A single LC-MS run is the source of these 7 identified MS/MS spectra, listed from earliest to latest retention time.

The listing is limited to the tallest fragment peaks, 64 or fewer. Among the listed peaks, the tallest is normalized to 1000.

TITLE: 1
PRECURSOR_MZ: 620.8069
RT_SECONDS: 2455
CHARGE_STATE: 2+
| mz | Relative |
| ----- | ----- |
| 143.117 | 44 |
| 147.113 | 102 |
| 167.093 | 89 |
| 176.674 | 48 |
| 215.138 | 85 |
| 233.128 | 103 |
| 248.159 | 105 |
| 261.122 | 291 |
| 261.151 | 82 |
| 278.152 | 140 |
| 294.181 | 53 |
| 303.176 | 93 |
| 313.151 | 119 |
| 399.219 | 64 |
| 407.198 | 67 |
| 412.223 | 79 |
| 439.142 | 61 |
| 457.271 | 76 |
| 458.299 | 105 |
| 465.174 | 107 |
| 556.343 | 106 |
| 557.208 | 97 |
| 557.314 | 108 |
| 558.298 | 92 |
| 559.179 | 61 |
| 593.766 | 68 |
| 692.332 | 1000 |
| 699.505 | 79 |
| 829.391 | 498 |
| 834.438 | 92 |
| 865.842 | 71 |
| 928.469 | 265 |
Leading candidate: SPQVHPYEAGR
P(correct): 0.90
Elemental formula: C54H81N17O17; Precursor mass error: -0.3 ppm; Share of listed intensity explained: 55%; From protein: tRNA (N6-threonylcarbamoyladenosine(37)-N6)-methyltransferase TrmO (B9G79_10325, A0A1Z3N8Y6); Location: 15-25; Taxon: Bdellovibrio bacteriovorus
Assignments: 303.176 = y3 +AGR | 692.332 = y6 +PYE | 829.391 = y7 +H | 928.469 = y8 +V | 313.151 = b3 +SPQ | 412.223 = b4 +V | 233.128 = internal PY-CO | 261.122 = internal PY

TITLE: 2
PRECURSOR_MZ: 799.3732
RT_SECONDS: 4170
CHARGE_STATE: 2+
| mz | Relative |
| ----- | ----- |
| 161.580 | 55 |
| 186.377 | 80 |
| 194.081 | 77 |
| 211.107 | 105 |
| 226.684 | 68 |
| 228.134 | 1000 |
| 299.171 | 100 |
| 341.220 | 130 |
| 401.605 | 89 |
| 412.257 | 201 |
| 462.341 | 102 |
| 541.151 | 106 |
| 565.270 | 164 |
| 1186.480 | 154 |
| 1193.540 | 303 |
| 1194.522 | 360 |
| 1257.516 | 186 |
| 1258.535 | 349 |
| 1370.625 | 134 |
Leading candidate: VQIAC(cam)NTM(ox)VTEGMK
P(correct): 0.85
Alternatives: none of these (0.15)
Elemental formula: C64H112N18O23S3; Precursor mass error: +0.5 ppm; Share of listed intensity explained: 63%
Assignments: 565.270 = y5 | 1186.480 = y10 | 1257.516 = y11 +A | 1370.625 = y12 +I | 228.134 = b2 +VQ | 341.220 = b3 +I | 412.257 = b4 +A | 1193.540 = y11-CH4SO | 211.107 = b2-NH3

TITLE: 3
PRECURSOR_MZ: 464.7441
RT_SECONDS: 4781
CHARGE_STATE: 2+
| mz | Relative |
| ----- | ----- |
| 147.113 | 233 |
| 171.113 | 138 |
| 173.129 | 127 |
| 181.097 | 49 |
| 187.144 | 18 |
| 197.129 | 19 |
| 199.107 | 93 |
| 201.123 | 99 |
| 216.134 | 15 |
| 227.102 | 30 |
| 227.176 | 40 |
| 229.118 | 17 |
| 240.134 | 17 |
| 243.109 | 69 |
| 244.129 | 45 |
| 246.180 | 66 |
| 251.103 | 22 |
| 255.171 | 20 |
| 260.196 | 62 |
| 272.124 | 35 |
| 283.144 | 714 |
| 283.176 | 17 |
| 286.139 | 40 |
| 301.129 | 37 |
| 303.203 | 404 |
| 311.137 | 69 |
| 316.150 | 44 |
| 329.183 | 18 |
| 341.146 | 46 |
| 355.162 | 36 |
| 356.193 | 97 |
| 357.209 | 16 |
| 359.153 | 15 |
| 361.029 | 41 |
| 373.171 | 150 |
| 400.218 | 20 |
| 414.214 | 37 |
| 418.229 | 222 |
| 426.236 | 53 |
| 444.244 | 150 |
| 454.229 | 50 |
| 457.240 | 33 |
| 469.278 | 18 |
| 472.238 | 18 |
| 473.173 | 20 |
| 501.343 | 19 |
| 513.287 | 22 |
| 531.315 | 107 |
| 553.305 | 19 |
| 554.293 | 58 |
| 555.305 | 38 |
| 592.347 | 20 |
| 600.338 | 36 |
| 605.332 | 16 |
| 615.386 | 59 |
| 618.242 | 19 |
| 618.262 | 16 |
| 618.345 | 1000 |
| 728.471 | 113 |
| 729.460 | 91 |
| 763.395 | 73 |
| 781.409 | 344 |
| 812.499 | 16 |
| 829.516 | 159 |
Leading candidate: FYSIDGVK
P(correct): 0.99
Elemental formula: C44H65N9O13; Precursor mass error: +3.7 ppm; Share of listed intensity explained: 66%; From protein: Putative UDP-N-acetylglucosamine-2-epimerase NeuC (neuC, Q6MMF3); Location: 383-390; Taxon: Bdellovibrio bacteriovorus
Assignments: 147.113 = y1 +K | 246.180 = y2 +V | 303.203 = y3 +G | 418.229 = y4 +D | 531.315 = y5 +I | 618.345 = y6 +S | 781.409 = y7 +Y | 311.137 = b2 +FY | 400.218 = y4-H2O | 600.338 = y6-H2O | 763.395 = y7-H2O | 283.144 = a2 | 173.129 = internal SI-CO | 201.123 = internal SI | 229.118 = internal ID | 251.103 = internal YS | 272.124 = internal DGV | 286.139 = internal IDG | 316.150 = internal SID | 373.171 = internal SIDG
Probably mixed in: PTINQLIK [z=2] - 199.107 = b2 | 260.196 = y2 | 426.236 = b4 | 501.343 = y4 | 554.293 = b5 | 615.386 = y5 | 728.471 = y6 | 829.516 = y7

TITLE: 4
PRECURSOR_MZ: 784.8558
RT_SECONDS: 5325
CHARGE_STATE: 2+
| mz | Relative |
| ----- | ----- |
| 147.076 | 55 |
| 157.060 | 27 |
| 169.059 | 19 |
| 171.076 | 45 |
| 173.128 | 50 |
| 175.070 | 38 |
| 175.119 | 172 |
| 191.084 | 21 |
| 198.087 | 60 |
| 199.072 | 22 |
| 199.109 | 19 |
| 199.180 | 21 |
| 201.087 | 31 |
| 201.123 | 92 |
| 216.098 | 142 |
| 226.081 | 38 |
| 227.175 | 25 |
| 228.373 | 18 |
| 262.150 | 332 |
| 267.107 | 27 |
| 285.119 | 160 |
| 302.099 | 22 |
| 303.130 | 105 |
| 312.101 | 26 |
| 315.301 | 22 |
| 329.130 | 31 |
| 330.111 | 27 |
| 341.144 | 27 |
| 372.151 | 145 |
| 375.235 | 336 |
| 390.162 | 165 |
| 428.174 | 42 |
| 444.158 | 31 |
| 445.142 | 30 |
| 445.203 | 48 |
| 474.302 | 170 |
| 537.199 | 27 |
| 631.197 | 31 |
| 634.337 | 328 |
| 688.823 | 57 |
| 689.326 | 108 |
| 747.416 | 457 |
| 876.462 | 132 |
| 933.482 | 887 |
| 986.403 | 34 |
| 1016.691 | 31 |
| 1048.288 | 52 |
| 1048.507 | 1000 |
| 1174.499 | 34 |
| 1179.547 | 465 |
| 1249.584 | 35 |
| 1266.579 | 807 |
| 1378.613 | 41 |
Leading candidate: SSQSMDGELC(cam)VISR
P(correct): 0.99
Elemental formula: C61H105N19O25S2; Precursor mass error: +0.0 ppm; Share of listed intensity explained: 87%; From protein: 2-keto-4-pentenoate hydratase (B9G79_16850, A0A1Z3NCE4); Location: 8-21; Taxon: Bdellovibrio bacteriovorus
Assignments: 175.119 = y1 +R | 262.150 = y2 +S | 375.235 = y3 +I | 474.302 = y4 +V | 634.337 = y5 +C(cam) | 747.416 = y6 +L | 876.462 = y7 +E | 933.482 = y8 +G | 1048.507 = y9 +D | 1179.547 = y10 +M | 1266.579 = y11 +S | 175.070 = b2 +SS | 303.130 = b3 +Q | 390.162 = b4 +S | 688.823 = y12-H2O(2+) | 157.060 = b2-H2O | 285.119 = b3-H2O | 372.151 = b4-H2O | 147.076 = a2 | 173.128 = internal IS-CO | 198.087 = internal SQ-H2O | 201.123 = internal IS | 216.098 = internal SQ | 302.099 = internal DGE

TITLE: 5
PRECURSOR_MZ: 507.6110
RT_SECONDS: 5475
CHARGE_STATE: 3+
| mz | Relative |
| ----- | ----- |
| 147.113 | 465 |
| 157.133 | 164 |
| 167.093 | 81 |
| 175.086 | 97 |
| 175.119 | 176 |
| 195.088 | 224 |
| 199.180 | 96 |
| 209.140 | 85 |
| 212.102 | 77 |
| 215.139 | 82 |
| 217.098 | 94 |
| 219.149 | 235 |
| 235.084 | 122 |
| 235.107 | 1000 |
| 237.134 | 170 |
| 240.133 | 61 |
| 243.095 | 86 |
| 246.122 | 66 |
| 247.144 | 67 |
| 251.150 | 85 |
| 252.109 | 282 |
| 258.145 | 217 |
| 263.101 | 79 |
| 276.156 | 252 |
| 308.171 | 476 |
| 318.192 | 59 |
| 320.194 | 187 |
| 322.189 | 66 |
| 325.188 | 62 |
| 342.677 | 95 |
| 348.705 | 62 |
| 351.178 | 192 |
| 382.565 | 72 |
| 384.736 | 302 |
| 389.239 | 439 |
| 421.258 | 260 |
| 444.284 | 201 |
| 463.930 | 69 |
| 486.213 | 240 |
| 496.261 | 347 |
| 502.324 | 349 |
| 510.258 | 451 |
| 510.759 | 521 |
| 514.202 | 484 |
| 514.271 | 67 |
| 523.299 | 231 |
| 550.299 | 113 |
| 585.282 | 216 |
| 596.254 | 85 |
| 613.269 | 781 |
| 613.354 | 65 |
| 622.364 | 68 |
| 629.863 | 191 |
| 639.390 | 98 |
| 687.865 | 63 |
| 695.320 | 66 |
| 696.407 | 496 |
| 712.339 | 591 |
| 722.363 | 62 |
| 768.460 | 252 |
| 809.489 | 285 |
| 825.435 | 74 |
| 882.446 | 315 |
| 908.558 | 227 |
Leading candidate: DFNHVVIGHILEK
P(correct): 0.99
Elemental formula: C70H109N19O19; Precursor mass error: -2.3 ppm; Share of listed intensity explained: 74%; From protein: Phenylalanine--tRNA ligase beta subunit (pheT, Q6MMJ1); Location: 44-56; Taxon: Bdellovibrio bacteriovorus
Assignments: 147.113 = y1 +K | 276.156 = y2 +E | 389.239 = y3 +L | 502.324 = y4 +I | 639.390 = y5 +H | 320.194 = y5(2+) | 696.407 = y6 +G | 348.705 = y6(2+) | 809.489 = y7 +I | 908.558 = y8 +V | 629.863 = y11(2+) +NHV | 263.101 = b2 +DF | 514.202 = b4 +NH | 613.269 = b5 +V | 712.339 = b6 +V | 825.435 = b7 +I | 882.446 = b8 +G | 510.258 = b9(2+) +H | 687.865 = b12(2+) +ILE | 258.145 = y2-H2O | 622.364 = y5-NH3 | 596.254 = b5-NH3 | 695.320 = b6-NH3 | 235.107 = a2 | 486.213 = a4 | 585.282 = a5 | 167.093 = internal GH-CO | 195.088 = internal GH | 209.140 = internal HV-CO | 237.134 = internal HV | 251.150 = internal HI | 252.109 = internal NH | 308.171 = internal IGH | 351.178 = internal NHV | 421.258 = internal IGHI | 510.759 = b9(2+) 13C

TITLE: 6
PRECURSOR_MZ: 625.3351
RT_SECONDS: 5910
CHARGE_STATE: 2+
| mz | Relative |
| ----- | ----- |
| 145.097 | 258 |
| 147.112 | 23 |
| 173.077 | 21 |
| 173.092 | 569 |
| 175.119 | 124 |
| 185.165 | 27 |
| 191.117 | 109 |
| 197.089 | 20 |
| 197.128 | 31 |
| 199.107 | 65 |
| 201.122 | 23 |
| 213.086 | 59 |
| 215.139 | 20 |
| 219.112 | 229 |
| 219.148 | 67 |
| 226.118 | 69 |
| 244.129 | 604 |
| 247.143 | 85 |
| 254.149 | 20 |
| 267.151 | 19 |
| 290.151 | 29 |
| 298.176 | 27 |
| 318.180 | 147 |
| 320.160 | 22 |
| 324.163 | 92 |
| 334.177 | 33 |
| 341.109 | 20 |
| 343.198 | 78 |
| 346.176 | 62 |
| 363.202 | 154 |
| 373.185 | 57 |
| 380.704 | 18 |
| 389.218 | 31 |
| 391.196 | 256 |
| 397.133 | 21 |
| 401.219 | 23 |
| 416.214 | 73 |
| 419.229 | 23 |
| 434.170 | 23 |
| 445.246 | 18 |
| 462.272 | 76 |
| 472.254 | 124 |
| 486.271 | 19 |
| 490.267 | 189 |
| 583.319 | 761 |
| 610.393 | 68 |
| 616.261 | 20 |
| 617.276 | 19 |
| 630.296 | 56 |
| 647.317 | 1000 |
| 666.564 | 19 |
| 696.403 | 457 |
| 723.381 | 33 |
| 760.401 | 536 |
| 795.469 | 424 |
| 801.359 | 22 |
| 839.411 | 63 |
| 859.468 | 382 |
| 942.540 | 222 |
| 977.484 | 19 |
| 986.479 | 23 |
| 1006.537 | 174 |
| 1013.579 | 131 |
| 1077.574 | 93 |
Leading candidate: TAAFVIPVM(ox)ER
P(correct): 0.99
Elemental formula: C56H92N14O16S; Precursor mass error: +1.6 ppm; Share of listed intensity explained: 88%; From protein: ATP-dependent RNA helicase (B9G79_02180, A0A1Z3N4Q4); Location: 52-62; Taxon: Bdellovibrio bacteriovorus
Assignments: 175.119 = y1 +R | 647.317 = y5 | 324.163 = y5(2+) | 760.401 = y6 +I | 380.704 = y6(2+) | 859.468 = y7 +V | 1006.537 = y8 +F | 1077.574 = y9 +A | 173.092 = b2 +TA | 244.129 = b3 +A | 391.196 = b4 +F | 490.267 = b5 +V | 434.170 = y3-NH3 | 583.319 = y5-CH4SO | 630.296 = y5-NH3 | 696.403 = y6-CH4SO | 795.469 = y7-CH4SO | 942.540 = y8-CH4SO | 1013.579 = y9-CH4SO | 226.118 = b3-H2O | 373.185 = b4-H2O | 472.254 = b5-H2O | 145.097 = a2 | 363.202 = a4 | 462.272 = a5 | 191.117 = internal AF-CO | 197.128 = internal PV | 219.112 = internal AF | 219.148 = internal FV-CO | 247.143 = internal FV | 290.151 = internal AAF | 318.180 = internal AFV | 389.218 = internal AAFV

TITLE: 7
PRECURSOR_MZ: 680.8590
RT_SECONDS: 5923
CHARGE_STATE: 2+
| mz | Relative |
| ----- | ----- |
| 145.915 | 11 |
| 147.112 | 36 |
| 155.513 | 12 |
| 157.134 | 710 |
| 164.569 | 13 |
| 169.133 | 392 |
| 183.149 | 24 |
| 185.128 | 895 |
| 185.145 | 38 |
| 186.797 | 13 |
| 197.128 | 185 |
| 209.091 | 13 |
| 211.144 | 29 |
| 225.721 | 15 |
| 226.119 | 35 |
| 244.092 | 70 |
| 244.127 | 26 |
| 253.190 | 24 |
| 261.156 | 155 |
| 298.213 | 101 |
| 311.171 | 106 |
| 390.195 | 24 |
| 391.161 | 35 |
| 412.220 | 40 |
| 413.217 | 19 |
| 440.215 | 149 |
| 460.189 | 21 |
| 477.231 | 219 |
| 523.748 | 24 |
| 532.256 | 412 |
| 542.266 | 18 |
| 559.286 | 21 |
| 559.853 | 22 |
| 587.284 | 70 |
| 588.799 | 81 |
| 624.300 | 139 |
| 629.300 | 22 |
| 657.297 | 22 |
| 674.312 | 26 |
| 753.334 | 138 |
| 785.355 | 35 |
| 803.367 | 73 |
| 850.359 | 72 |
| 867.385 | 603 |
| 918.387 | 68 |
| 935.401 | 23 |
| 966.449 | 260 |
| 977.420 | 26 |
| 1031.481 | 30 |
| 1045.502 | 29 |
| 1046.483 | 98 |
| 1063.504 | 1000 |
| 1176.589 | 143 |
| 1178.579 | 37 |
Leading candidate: AILPVNEFSENK
P(correct): 0.99
Elemental formula: C61H97N15O20; Precursor mass error: +0.0 ppm; Share of listed intensity explained: 91%; From protein: DNA gyrase subunit A (gyrA, Q6MRR7); Location: 600-611; Taxon: Bdellovibrio bacteriovorus
Assignments: 147.112 = y1 +K | 261.156 = y2 +N | 390.195 = y3 +E | 477.231 = y4 +S | 624.300 = y5 +F | 753.334 = y6 +E | 867.385 = y7 +N | 966.449 = y8 +V | 1063.504 = y9 +P | 532.256 = y9(2+) | 1176.589 = y10 +L | 588.799 = y10(2+) | 185.128 = b2 +AI | 298.213 = b3 +L | 244.127 = y2-NH3 | 850.359 = y7-NH3 | 1045.502 = y9-H2O | 1046.483 = y9-NH3 | 523.748 = y9-NH3(2+) | 157.134 = a2 | 169.133 = internal PV-CO | 183.149 = internal LP-CO | 197.128 = internal PV | 211.144 = internal LP | 244.092 = internal NE | 311.171 = internal PVN | 391.161 = internal NEF | 440.215 = internal PVNE | 587.284 = internal PVNEF | 674.312 = internal PVNEFS

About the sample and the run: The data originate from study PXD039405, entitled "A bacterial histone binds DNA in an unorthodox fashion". The sample: organism: Bdellovibrio bacteriovorus; material: cells; extract: whole cell extract; method: Q Exactive, HCD, 120 min gradient. The protease used was trypsin. Fragment ions were generated by HCD.